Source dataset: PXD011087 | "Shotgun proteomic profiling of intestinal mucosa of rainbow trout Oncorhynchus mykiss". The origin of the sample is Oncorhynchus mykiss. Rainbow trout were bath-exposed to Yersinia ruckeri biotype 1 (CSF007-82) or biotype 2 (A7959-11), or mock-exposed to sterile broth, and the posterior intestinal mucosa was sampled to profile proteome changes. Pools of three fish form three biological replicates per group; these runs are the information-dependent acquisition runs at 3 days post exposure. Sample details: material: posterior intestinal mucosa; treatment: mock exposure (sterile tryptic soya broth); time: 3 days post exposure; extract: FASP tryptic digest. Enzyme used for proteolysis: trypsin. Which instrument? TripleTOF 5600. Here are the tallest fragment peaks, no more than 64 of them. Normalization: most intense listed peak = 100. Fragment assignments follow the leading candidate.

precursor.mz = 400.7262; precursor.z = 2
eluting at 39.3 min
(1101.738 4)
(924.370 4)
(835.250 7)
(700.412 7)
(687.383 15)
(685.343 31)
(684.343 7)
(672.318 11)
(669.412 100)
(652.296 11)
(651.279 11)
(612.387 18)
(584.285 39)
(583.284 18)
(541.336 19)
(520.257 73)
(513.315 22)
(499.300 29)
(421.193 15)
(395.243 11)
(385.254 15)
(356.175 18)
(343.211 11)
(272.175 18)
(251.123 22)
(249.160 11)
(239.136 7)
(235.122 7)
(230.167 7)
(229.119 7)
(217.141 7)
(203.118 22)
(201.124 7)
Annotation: y2 +PR = 272.175, y3 +I = 385.254, y4 +Q = 513.315, y5 +V = 612.387, y6 +G = 669.412
Candidate sequences:
1. MGVQIPR - firm
Modifications: none | Calculated mass: 799.4374 Da | Precursor error: +0.5 ppm | Matched intensity: 28% | Bonds covered: 5 of 6 | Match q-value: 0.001 | Precursor neutral mass: 799.438 Da